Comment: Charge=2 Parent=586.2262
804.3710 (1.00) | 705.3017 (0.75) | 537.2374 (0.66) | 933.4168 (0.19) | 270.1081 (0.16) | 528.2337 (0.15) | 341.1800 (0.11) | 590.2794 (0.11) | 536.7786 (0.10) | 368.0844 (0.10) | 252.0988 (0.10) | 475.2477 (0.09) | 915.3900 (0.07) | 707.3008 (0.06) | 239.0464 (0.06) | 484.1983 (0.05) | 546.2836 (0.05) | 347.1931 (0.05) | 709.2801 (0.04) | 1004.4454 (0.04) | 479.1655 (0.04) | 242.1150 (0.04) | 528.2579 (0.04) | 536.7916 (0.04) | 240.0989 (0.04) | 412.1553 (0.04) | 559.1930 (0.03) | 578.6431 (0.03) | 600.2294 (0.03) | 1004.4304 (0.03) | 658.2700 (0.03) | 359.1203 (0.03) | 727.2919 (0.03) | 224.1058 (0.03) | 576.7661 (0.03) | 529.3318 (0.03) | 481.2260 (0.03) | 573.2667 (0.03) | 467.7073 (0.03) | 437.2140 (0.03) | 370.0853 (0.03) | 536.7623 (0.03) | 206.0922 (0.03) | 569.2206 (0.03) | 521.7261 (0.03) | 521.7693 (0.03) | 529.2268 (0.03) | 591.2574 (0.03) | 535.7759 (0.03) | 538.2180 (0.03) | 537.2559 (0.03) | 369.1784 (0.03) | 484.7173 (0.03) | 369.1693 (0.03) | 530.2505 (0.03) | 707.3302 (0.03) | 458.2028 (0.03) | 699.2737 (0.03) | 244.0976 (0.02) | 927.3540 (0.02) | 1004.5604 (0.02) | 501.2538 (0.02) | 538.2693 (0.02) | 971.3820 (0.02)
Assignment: S(+79.97)AEVDDGAAEK, probability 99%
PTMs: phosphorylation on S1
Calculated mass: 1170.4442 Da
Precursor mass error: -5.4 ppm
Explained intensity: 66%
Backbone bonds with an ion: 7 of 10
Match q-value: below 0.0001
Protein: HEAT repeat-containing protein 5A (HEATR5A, Q86XA9)
Organism: Homo sapiens
Annotated peaks: 347.1931 is y3+ +AEK | 475.2477 is y5+ +GA | 590.2794 is y6+ +D | 705.3017 is y7+ +D | 804.3710 is y8+ +V | 933.4168 is y9+ +E | 1004.4454 is y10+ +A | 239.0464 is b2+ +S(+79.97)A | 368.0844 is b3+ +E | 915.3900 is y9-H2O+ | 458.2028 is y9-H2O++ | 270.1081 is b3-H3PO4+ | 369.1784 is b4-H3PO4+ | 484.1983 is b5-H3PO4+ | 727.2919 is b8-H3PO4+ | 927.3540 is b10-H3PO4+ | 537.2374 is precursor-H3PO4++ | 359.1203 is internal-DDGA

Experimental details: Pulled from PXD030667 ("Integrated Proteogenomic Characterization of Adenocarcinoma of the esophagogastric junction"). Taxon: Homo sapiens. Digestion: trypsin. Acquired on autoflex.